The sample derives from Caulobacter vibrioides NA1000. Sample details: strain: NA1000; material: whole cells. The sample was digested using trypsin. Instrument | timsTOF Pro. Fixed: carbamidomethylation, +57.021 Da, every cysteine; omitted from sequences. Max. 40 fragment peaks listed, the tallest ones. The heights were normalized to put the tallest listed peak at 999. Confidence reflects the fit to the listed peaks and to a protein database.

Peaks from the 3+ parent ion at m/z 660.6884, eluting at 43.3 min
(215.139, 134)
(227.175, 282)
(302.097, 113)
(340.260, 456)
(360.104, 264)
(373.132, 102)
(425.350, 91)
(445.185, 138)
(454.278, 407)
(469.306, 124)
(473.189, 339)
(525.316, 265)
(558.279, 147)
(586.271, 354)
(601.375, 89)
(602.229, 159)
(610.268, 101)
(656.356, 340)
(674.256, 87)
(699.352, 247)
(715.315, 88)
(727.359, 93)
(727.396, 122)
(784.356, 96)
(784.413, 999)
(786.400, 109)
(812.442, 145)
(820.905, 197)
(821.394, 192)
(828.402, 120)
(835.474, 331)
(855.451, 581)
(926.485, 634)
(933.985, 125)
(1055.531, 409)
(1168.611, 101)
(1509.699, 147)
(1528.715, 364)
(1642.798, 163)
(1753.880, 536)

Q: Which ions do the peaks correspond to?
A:
454.278 → y4
525.316 → y5
656.356 → y6
727.396 → y7
784.413 → y8
855.451 → y9
926.485 → y10
1055.531 → y11
1168.611 → y12
820.905 → y16(2+)
1753.880 → y17
933.985 → y18(2+)
227.175 → b2
340.260 → b3
812.442 → b7
1509.699 → y15-H2O
360.104 → internal EDD
469.306 → internal LIIE
473.189 → internal IEDD

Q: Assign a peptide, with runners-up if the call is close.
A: ILIIEDDLEAAGAMAHGLK (very strong)

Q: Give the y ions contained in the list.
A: y4, y5, y6, y7, y8, y9, y10, y11, y12, y16, y17 and y18.

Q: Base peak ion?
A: At m/z 784.413 the ion is y8, which denotes the last 8 residues (GAMAHGLK), charge 1+.

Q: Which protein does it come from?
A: Two-component response regulator (CCNA_02845, A0A0H3CD88), residues 3 to 21.

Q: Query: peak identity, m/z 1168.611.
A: Assignment for m/z 1168.611: y12, i.e. the last 12 residues (LEAAGAMAHGLK), charge 1+.